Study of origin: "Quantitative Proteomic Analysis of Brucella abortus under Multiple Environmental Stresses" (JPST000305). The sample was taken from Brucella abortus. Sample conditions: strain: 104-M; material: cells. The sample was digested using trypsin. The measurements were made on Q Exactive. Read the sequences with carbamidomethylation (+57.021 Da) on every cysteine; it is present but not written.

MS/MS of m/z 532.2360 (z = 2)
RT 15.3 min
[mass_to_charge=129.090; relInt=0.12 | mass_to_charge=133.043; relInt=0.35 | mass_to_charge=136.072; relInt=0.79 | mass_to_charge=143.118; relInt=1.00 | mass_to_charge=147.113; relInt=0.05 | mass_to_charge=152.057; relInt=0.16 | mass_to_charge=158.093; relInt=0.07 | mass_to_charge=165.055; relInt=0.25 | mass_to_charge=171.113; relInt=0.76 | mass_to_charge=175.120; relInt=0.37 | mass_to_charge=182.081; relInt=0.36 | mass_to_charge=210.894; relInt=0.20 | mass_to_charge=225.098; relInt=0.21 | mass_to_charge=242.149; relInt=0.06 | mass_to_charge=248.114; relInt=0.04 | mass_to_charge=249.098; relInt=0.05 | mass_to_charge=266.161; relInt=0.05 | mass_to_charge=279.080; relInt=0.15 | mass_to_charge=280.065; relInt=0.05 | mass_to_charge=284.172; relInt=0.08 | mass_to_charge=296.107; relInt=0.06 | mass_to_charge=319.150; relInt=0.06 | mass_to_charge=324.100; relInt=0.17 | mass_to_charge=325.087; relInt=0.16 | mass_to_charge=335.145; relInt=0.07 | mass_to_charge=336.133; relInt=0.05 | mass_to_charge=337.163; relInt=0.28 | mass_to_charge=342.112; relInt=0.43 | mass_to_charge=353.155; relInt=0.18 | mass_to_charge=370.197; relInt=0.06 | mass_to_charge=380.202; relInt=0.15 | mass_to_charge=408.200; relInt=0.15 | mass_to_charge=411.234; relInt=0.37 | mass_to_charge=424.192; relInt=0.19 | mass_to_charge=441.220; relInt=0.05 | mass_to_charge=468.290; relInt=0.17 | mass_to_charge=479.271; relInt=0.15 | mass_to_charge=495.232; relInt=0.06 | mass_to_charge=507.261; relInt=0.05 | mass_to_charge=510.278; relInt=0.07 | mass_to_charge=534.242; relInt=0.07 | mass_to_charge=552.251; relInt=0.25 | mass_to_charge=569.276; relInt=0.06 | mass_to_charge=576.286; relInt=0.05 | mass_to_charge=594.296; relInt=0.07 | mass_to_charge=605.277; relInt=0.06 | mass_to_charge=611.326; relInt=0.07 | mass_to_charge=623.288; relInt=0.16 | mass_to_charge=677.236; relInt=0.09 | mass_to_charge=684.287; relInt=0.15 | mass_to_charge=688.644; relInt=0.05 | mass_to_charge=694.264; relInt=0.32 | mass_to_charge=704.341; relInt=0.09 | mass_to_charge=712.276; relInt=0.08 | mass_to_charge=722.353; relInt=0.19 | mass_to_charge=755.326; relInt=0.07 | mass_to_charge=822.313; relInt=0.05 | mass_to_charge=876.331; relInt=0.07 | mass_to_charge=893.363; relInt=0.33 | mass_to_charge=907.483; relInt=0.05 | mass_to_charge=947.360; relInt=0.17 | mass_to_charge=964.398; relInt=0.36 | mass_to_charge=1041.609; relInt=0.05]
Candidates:
- VAAQHSQCY, very high, 99%
Mods: only the fixed ones; Elemental formula: C44H66N14O15S; Monoisotopic mass: 1062.4553 Da; Explained intensity: 56%; Cleavages seen: 8 of 8; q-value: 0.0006; Measured neutral mass: 1062.457 Da; Specificity: one end was not made by the enzyme
What each peak is: 133.043: C(cam) immonium, 143.118: a2, 171.113: b2, 182.081: y1, 225.098: int(HS), 242.149: b3, 324.100: y2-H2O, 335.145: int(QHS-H2O), 337.163: int(AQH), 342.112: y2, 353.155: int(QHS), 408.200: int(AAQH), 424.192: int(AQHS), 479.271: a5, 507.261: b5, 576.286: b6-H2O, 594.296: b6, 677.236: y5-NH3, 694.264: y5, 704.341: b7-H2O, 722.353: b7, 822.313: y6, 876.331: y7-NH3, 893.363: y7, 947.360: y8-NH3, 964.398: y8